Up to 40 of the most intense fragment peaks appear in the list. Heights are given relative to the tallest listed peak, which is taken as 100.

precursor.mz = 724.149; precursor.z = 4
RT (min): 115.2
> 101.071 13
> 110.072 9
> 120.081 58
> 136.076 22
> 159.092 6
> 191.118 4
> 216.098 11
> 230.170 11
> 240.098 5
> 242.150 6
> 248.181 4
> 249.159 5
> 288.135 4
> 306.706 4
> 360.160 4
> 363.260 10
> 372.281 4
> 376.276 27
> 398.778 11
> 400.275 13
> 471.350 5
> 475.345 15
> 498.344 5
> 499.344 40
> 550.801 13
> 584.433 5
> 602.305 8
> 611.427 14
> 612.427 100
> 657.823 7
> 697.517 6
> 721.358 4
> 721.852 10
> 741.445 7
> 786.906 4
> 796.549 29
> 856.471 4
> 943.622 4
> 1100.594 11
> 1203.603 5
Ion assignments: 376.276 = y1+, 475.345 = y2+, 306.706 = y3++, 741.445 = y4+, 856.471 = y5+, 1100.594 = y7+, 550.801 = y7++, 1203.603 = y8+, 602.305 = y8++, 786.906 = y11++, 400.275 = b2+, 499.344 = b3+, 612.427 = b4+, 796.549 = b6+, 943.622 = b7+, 657.823 = y9-NH3++, 721.358 = y10-H2O++, 721.852 = y10-NH3++, 372.281 = a2+, 471.350 = a3+, 584.433 = a4+, 216.098 = internal SQ, 242.150 = internal LQ, 101.071 = Imm-Q, 110.072 = Imm-H, 120.081 = Imm-F, 136.076 = Imm-Y, 230.170 = whole tag
Best candidate: [+229.1629]-GLVLIAFSQYLQQCPFDEHVK[+229.1629]
Confidence: 0.99
Chemical formula: C129[13C]8H211N29[15N]2O35S; Calculated mass: 2892.5614 Da; Intensity explained: 85%; Backbone bonds with an ion: 13 of 20; Species: Bos taurus; Precursor neutral mass: 2892.567 Da; Residues the ladder does not order: G1-L2, I5-A6, S8-Y10, L11-Q13, P15-F16

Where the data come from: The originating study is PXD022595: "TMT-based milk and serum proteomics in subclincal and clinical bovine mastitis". The specimen is from Bos taurus. Naturally occurring bovine mastitis was studied by quantifying milk and serum proteome changes in healthy cows, cows with subclinical mastitis and cows with clinical mastitis. Samples from individual cows were TMT sixplex labelled together with a pooled internal standard and analysed by shotgun LC-MS/MS; these runs are the serum sets. Conditions of this sample: material: serum. The proteins had been digested by trypsin. Measured on Q Exactive.